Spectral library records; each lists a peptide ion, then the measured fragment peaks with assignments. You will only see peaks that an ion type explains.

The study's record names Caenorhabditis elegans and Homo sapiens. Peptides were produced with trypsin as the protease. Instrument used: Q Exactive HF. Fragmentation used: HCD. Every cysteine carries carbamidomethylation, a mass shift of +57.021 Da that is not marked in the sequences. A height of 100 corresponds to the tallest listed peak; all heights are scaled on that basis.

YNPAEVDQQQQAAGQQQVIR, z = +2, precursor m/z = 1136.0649
(169.097,34) "int. PA"
(175.119,61) "y1"
(278.113,38) "b2"
(298.140,90) "int. PAE"
(397.210,31) "int. PAEV"
(512.236,51) "int. PAEVD"
(515.328,18) "y4"
(558.227,24) "b5-NH3"
(643.390,40) "y5"
(828.469,98) "y7"
(899.507,49) "y8"
(970.531,57) "y9"
(988.978,24) "y18-NH3++"
(997.500,59) "y18++"
(1098.604,62) "y10"
(1226.645,57) "y11"
(1354.692,56) "y12"
(1482.763,51) "y13"
(1597.816,100) "y14"
(1696.863,58) "y15"
Probability correct: 0.99

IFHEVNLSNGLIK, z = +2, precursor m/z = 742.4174
(110.072,100) "imm(H)"
(120.081,61) "imm(F)"
(129.103,40) "y1-H2O"
(130.086,31) "y1-NH3"
(143.118,9) "int. GL-CO"
(147.113,61) "y1"
(171.113,8) "int. GL"
(201.123,8) "int. LS"
(228.134,8) "int. NL"
(229.119,6) "int. EV"
(233.165,41) "a2"
(239.114,13) "int. HE-CO"
(249.098,12) "int. HE-H2O"
(260.197,31) "y2"
(261.160,10) "b2"
(267.108,38) "int. HE"
(348.166,7) "int. HEV-H2O"
(366.178,8) "int. HEV"
(380.208,13) "b3-H2O"
(398.219,55) "b3"
(414.177,14) "int. FHE"
(430.304,11) "y4"
(527.260,27) "b4"
(544.344,7) "y5"
(556.285,12) "b10++"
(603.332,7) "y11-H2O++"
(603.829,7) "b11-H2O++"
(612.342,71) "y11++"
(626.334,16) "b5"
(631.377,16) "y6"
(685.875,12) "y12++"
(740.380,10) "b6"
(744.466,7) "y7"
(853.454,8) "b7"
(858.512,24) "y8"
(957.575,41) "y9"
(1086.618,43) "y10"
(1111.548,18) "b10"
(1223.680,13) "y11"
(1224.653,11) "b11"
Probability correct: 0.99

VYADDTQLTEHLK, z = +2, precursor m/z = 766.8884
(110.072,51) "imm(H)"
(129.103,53) "y1-H2O"
(130.087,35) "y1-NH3"
(136.076,90) "imm(Y)"
(147.113,100) "y1"
(235.144,71) "a2"
(263.140,35) "b2"
(397.257,15) "y3"
(740.433,13) "y6"
(1199.604,17) "y10"
(1270.638,21) "y11"
Probability correct: 0.99

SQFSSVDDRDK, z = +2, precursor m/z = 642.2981
(101.072,17) "imm(Q)"
(112.087,9) "imm(R-NH3)"
(120.081,29) "imm(F)"
(129.102,56) "y1-H2O"
(130.087,22) "y1-NH3"
(147.113,56) "y1"
(188.102,7) "a2"
(199.070,14) "b2-NH3"
(216.098,100) "b2"
(418.241,8) "y3"
(533.269,15) "y4"
(534.749,10) "y9++"
(648.295,13) "y5"
(747.357,6) "y6"
(834.398,15) "y7"
(921.416,38) "y8"
(1068.491,45) "y9"
Probability correct: 0.99

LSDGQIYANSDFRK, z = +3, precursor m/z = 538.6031
(120.081,57) "imm(F)"
(129.102,58) "y1-H2O"
(130.087,44) "y1-NH3"
(136.076,100) "imm(Y)"
(147.113,69) "y1"
(173.129,58) "a2"
(183.113,17) "b2-H2O"
(201.124,36) "b2"
(299.172,13) "int. GQI"
(301.114,53) "int. DGQ"
(388.146,29) "int. SDGQ"
(450.283,60) "y3"
(501.230,20) "b5"
(652.349,21) "y5"
(766.386,42) "y6"
(837.423,61) "y7"
(1000.489,90) "y8"
(1113.568,32) "y9"
Probability correct: 0.99